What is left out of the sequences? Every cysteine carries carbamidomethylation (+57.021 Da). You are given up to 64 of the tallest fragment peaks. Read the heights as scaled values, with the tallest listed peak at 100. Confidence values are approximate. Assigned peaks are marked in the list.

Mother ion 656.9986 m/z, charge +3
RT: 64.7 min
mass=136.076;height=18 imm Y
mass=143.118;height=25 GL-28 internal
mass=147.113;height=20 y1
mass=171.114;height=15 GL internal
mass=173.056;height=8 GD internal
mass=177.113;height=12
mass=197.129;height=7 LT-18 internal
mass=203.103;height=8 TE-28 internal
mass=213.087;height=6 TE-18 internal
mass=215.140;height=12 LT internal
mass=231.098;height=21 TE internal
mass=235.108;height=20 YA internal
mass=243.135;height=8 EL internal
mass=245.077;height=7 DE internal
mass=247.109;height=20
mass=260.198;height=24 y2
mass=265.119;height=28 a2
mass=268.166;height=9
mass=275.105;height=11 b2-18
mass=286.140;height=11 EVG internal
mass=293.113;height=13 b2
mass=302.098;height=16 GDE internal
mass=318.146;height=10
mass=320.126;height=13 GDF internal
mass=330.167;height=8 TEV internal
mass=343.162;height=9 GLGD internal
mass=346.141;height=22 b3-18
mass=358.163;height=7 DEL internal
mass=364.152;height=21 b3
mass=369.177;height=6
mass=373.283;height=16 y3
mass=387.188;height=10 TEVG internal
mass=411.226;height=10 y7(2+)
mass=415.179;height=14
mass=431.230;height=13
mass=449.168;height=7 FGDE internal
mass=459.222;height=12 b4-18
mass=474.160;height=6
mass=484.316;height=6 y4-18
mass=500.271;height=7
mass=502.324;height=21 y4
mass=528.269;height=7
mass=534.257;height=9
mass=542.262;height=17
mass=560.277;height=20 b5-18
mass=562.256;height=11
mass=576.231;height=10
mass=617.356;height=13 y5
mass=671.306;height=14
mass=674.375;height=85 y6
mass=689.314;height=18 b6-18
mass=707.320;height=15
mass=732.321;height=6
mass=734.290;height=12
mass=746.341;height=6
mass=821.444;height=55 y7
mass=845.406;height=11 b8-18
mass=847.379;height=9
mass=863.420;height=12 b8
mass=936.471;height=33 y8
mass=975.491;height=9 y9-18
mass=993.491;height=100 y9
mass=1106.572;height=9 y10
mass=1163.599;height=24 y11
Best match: EYALTEVGLGDFGDELLK [secure, 99%]
PTMs: none
Calculated monoisotopic mass: 1967.9728 Da
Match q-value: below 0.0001
Taxon: Gibberella zeae
Order not fixed by the main ion series: E1-Y2, L4-V7

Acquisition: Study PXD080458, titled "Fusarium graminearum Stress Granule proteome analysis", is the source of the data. Derived from Fusarium graminearum. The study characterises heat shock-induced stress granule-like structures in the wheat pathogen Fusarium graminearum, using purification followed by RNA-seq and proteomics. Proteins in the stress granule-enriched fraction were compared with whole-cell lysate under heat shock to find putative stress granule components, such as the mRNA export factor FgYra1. Proteins were proteolysed with trypsin. The instrument in this experiment was Q Exactive.